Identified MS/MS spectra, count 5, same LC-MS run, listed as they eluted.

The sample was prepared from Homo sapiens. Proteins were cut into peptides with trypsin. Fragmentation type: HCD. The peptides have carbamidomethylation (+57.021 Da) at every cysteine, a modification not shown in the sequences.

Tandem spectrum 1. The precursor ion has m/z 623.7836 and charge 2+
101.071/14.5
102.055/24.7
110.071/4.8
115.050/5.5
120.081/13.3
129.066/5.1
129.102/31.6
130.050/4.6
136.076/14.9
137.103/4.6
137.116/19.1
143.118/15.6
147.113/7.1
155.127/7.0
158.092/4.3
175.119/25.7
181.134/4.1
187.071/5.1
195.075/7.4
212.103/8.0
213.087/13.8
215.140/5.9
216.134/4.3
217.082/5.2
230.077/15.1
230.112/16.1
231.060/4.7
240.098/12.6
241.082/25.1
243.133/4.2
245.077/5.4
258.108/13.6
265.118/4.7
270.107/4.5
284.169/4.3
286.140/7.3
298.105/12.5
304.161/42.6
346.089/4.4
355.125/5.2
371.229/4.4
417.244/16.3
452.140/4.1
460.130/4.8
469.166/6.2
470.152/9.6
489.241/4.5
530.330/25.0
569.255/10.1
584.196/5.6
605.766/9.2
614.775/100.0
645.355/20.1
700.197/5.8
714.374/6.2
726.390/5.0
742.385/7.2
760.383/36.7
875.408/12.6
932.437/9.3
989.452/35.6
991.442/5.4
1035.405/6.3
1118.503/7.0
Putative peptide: QEGGDN(deam)DLIER - near certain
Fragment annotation:
101.071/14.5 "a1"
102.055/24.7 "Imm-E"
110.071/4.8 "?"
115.050/5.5 "internal GG"
120.081/13.3 "?"
129.066/5.1 "?"
129.102/31.6 "?"
130.050/4.6 "?"
136.076/14.9 "?"
137.103/4.6 "?"
137.116/19.1 "?"
143.118/15.6 "?"
147.113/7.1 "?"
155.127/7.0 "?"
158.092/4.3 "y1-NH3"
175.119/25.7 "y1"
181.134/4.1 "?"
187.071/5.1 "internal EG"
195.075/7.4 "?"
212.103/8.0 "?"
213.087/13.8 "?"
215.140/5.9 "internal IE-CO"
216.134/4.3 "?"
217.082/5.2 "?"
230.077/15.1 "internal GGD"
230.112/16.1 "a2"
231.060/4.7 "internal DN(deam)"
240.098/12.6 "b2-H2O"
241.082/25.1 "b2-NH3"
243.133/4.2 "internal IE"
245.077/5.4 "?"
258.108/13.6 "b2"
265.118/4.7 "?"
270.107/4.5 "?"
284.169/4.3 "?"
286.140/7.3 "?"
298.105/12.5 "b3-NH3"
304.161/42.6 "y2"
346.089/4.4 "internal DN(deam)D"
355.125/5.2 "b4-NH3"
371.229/4.4 "?"
417.244/16.3 "y3"
452.140/4.1 "?"
460.130/4.8 "?"
469.166/6.2 "b5-H2O"
470.152/9.6 "b5-NH3"
489.241/4.5 "?"
530.330/25.0 "y4"
569.255/10.1 "?"
584.196/5.6 "b6-H2O"
605.766/9.2 "?"
614.775/100.0 "precursor-H2O(2+)"
645.355/20.1 "y5"
700.197/5.8 "?"
714.374/6.2 "?"
726.390/5.0 "?"
742.385/7.2 "?"
760.383/36.7 "y6"
875.408/12.6 "y7"
932.437/9.3 "y8"
989.452/35.6 "y9"
991.442/5.4 "?"
1035.405/6.3 "?"
1118.503/7.0 "y10"

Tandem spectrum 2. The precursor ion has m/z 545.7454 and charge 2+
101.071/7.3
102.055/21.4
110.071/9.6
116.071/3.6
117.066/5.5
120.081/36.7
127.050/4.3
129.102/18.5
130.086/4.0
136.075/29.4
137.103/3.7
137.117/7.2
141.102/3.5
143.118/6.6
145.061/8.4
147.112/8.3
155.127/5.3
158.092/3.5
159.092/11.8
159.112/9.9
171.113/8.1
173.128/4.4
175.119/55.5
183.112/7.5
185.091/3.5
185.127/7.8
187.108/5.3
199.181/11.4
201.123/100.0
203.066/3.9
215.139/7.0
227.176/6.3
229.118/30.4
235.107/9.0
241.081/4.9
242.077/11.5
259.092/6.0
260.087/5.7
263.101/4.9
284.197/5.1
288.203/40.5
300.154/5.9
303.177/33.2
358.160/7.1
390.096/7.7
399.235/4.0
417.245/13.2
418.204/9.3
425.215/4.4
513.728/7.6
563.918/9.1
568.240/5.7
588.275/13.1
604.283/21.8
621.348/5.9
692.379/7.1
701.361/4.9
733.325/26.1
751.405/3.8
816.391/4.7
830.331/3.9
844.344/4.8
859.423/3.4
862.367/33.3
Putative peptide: DLEEWN(deam)QR - very likely
Fragment annotation:
101.071/7.3 "Imm-Q"
102.055/21.4 "Imm-E"
110.071/9.6 "?"
116.071/3.6 "?"
117.066/5.5 "?"
120.081/36.7 "?"
127.050/4.3 "?"
129.102/18.5 "?"
130.086/4.0 "?"
136.075/29.4 "?"
137.103/3.7 "?"
137.117/7.2 "?"
141.102/3.5 "?"
143.118/6.6 "?"
145.061/8.4 "?"
147.112/8.3 "?"
155.127/5.3 "?"
158.092/3.5 "y1-NH3"
159.092/11.8 "Imm-W"
159.112/9.9 "?"
171.113/8.1 "?"
173.128/4.4 "?"
175.119/55.5 "y1"
183.112/7.5 "?"
185.091/3.5 "?"
185.127/7.8 "?"
187.108/5.3 "?"
199.181/11.4 "?"
201.123/100.0 "a2"
203.066/3.9 "?"
215.139/7.0 "?"
227.176/6.3 "?"
229.118/30.4 "b2"
235.107/9.0 "?"
241.081/4.9 "internal EE-H2O"
242.077/11.5 "?"
259.092/6.0 "internal EE"
260.087/5.7 "?"
263.101/4.9 "?"
284.197/5.1 "?"
288.203/40.5 "?"
300.154/5.9 "?"
303.177/33.2 "y2"
358.160/7.1 "b3"
390.096/7.7 "?"
399.235/4.0 "?"
417.245/13.2 "?"
418.204/9.3 "y3"
425.215/4.4 "?"
513.728/7.6 "?"
563.918/9.1 "?"
568.240/5.7 "?"
588.275/13.1 "?"
604.283/21.8 "y4"
621.348/5.9 "?"
692.379/7.1 "?"
701.361/4.9 "?"
733.325/26.1 "y5"
751.405/3.8 "?"
816.391/4.7 "?"
830.331/3.9 "?"
844.344/4.8 "?"
859.423/3.4 "?"
862.367/33.3 "y6"

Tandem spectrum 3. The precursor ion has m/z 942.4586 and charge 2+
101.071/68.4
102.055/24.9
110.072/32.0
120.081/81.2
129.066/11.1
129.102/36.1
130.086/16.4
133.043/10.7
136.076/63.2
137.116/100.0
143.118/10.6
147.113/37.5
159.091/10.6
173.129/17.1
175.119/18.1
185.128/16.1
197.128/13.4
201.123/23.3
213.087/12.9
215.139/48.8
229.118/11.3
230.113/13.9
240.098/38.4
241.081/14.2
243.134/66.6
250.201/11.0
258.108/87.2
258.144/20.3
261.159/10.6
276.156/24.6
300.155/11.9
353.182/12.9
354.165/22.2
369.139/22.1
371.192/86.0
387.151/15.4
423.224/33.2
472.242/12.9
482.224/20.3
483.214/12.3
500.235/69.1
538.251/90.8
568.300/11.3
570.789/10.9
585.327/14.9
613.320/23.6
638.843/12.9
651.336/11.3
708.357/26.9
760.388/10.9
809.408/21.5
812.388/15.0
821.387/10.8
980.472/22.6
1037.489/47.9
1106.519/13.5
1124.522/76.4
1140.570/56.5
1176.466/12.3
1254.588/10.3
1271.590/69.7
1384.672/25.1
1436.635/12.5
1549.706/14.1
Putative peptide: LEQELFSGGNTGIN(deam)FEK - near certain
Fragment annotation:
101.071/68.4 "Imm-Q"
102.055/24.9 "Imm-E"
110.072/32.0 "?"
120.081/81.2 "Imm-F"
129.066/11.1 "?"
129.102/36.1 "y1-H2O"
130.086/16.4 "y1-NH3"
133.043/10.7 "?"
136.076/63.2 "?"
137.116/100.0 "?"
143.118/10.6 "?"
147.113/37.5 "y1"
159.091/10.6 "?"
173.129/17.1 "?"
175.119/18.1 "?"
185.128/16.1 "?"
197.128/13.4 "?"
201.123/23.3 "internal IN(deam)-CO"
213.087/12.9 "?"
215.139/48.8 "a2"
229.118/11.3 "internal IN(deam)"
230.113/13.9 "internal EQ-CO"
240.098/38.4 "internal EQ-H2O"
241.081/14.2 "?"
243.134/66.6 "b2"
250.201/11.0 "?"
258.108/87.2 "internal EQ"
258.144/20.3 "y2-H2O"
261.159/10.6 "internal LF"
276.156/24.6 "y2"
300.155/11.9 "?"
353.182/12.9 "b3-H2O"
354.165/22.2 "b3-NH3"
369.139/22.1 "internal EQE-H2O"
371.192/86.0 "b3"
387.151/15.4 "internal EQE"
423.224/33.2 "y3"
472.242/12.9 "a4"
482.224/20.3 "b4-H2O"
483.214/12.3 "?"
500.235/69.1 "b4"
538.251/90.8 "y4"
568.300/11.3 "?"
570.789/10.9 "?"
585.327/14.9 "a5"
613.320/23.6 "b5"
638.843/12.9 "?"
651.336/11.3 "y5"
708.357/26.9 "y6"
760.388/10.9 "b6"
809.408/21.5 "y7"
812.388/15.0 "y15-H2O(2+)"
821.387/10.8 "y15(2+)"
980.472/22.6 "y9"
1037.489/47.9 "y10"
1106.519/13.5 "y11-H2O"
1124.522/76.4 "y11"
1140.570/56.5 "?"
1176.466/12.3 "?"
1254.588/10.3 "?"
1271.590/69.7 "y12"
1384.672/25.1 "y13"
1436.635/12.5 "?"
1549.706/14.1 "?"

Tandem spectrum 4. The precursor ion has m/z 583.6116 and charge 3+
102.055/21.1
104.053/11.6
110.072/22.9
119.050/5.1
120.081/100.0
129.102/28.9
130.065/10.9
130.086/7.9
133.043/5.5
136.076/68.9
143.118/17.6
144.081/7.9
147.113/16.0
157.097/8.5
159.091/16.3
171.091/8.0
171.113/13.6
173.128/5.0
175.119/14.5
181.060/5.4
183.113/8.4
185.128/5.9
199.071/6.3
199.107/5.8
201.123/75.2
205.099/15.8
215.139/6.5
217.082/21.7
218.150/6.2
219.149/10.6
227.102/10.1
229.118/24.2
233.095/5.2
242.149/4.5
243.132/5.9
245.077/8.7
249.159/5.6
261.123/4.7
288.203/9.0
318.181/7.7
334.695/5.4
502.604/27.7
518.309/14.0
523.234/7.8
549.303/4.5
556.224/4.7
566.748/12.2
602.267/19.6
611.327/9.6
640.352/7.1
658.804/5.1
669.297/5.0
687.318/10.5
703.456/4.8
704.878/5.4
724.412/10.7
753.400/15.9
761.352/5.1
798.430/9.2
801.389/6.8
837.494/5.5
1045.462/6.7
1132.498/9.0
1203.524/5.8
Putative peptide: DLFGLASN(deam)EHDLSMAK - near certain
Fragment annotation:
102.055/21.1 "Imm-E"
104.053/11.6 "Imm-M"
110.072/22.9 "Imm-H"
119.050/5.1 "?"
120.081/100.0 "Imm-F"
129.102/28.9 "y1-H2O"
130.065/10.9 "?"
130.086/7.9 "y1-NH3"
133.043/5.5 "?"
136.076/68.9 "?"
143.118/17.6 "internal GL-CO"
144.081/7.9 "?"
147.113/16.0 "y1"
157.097/8.5 "?"
159.091/16.3 "?"
171.091/8.0 "?"
171.113/13.6 "internal GL"
173.128/5.0 "?"
175.119/14.5 "?"
181.060/5.4 "?"
183.113/8.4 "?"
185.128/5.9 "internal LA"
199.071/6.3 "?"
199.107/5.8 "?"
201.123/75.2 "a2"
205.099/15.8 "internal FG"
215.139/6.5 "?"
217.082/21.7 "internal N(deam)E-CO"
218.150/6.2 "y2"
219.149/10.6 "?"
227.102/10.1 "?"
229.118/24.2 "b2"
233.095/5.2 "?"
242.149/4.5 "internal GLA"
243.132/5.9 "?"
245.077/8.7 "internal N(deam)E"
249.159/5.6 "?"
261.123/4.7 "?"
288.203/9.0 "?"
318.181/7.7 "internal LFG"
334.695/5.4 "?"
502.604/27.7 "?"
518.309/14.0 "?"
523.234/7.8 "y9(2+)"
549.303/4.5 "y5"
556.224/4.7 "?"
566.748/12.2 "y10(2+)"
602.267/19.6 "y11(2+)"
611.327/9.6 "?"
640.352/7.1 "?"
658.804/5.1 "y12(2+)"
669.297/5.0 "?"
687.318/10.5 "y13(2+)"
703.456/4.8 "?"
704.878/5.4 "?"
724.412/10.7 "?"
753.400/15.9 "?"
761.352/5.1 "?"
798.430/9.2 "?"
801.389/6.8 "y7"
837.494/5.5 "?"
1045.462/6.7 "y9"
1132.498/9.0 "y10"
1203.524/5.8 "y11"

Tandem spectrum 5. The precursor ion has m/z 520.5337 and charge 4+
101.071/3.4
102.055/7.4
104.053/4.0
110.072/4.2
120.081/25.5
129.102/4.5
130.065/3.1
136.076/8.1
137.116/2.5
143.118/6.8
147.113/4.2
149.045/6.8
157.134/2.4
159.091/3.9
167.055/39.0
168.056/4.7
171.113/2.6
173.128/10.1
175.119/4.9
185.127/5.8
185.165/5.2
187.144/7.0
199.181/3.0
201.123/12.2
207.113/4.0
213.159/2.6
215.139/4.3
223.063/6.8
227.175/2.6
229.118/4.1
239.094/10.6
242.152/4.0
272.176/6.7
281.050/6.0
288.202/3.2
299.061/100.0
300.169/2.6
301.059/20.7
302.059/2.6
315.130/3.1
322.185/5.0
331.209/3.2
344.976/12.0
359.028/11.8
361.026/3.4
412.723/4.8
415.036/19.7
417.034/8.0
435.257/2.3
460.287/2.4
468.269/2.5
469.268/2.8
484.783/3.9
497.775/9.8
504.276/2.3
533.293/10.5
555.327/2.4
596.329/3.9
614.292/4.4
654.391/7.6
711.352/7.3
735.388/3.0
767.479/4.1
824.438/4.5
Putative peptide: WIAQDLSSLAGLLDQHGVR - very likely
Fragment annotation:
101.071/3.4 "Imm-Q"
102.055/7.4 "?"
104.053/4.0 "?"
110.072/4.2 "Imm-H"
120.081/25.5 "?"
129.102/4.5 "?"
130.065/3.1 "?"
136.076/8.1 "?"
137.116/2.5 "?"
143.118/6.8 "?"
147.113/4.2 "?"
149.045/6.8 "?"
157.134/2.4 "?"
159.091/3.9 "Imm-W"
167.055/39.0 "?"
168.056/4.7 "?"
171.113/2.6 "?"
173.128/10.1 "?"
175.119/4.9 "y1"
185.127/5.8 "?"
185.165/5.2 "?"
187.144/7.0 "?"
199.181/3.0 "?"
201.123/12.2 "?"
207.113/4.0 "?"
213.159/2.6 "?"
215.139/4.3 "?"
223.063/6.8 "?"
227.175/2.6 "?"
229.118/4.1 "?"
239.094/10.6 "?"
242.152/4.0 "?"
272.176/6.7 "a2"
281.050/6.0 "?"
288.202/3.2 "?"
299.061/100.0 "?"
300.169/2.6 "b2"
301.059/20.7 "?"
302.059/2.6 "?"
315.130/3.1 "?"
322.185/5.0 "?"
331.209/3.2 "y3"
344.976/12.0 "?"
359.028/11.8 "?"
361.026/3.4 "?"
412.723/4.8 "y7(2+)"
415.036/19.7 "?"
417.034/8.0 "?"
435.257/2.3 "?"
460.287/2.4 "?"
468.269/2.5 "y4"
469.268/2.8 "y8(2+)"
484.783/3.9 "?"
497.775/9.8 "y9(2+)"
504.276/2.3 "?"
533.293/10.5 "y10(2+)"
555.327/2.4 "?"
596.329/3.9 "y5"
614.292/4.4 "b5"
654.391/7.6 "?"
711.352/7.3 "y6"
735.388/3.0 "?"
767.479/4.1 "?"
824.438/4.5 "y7"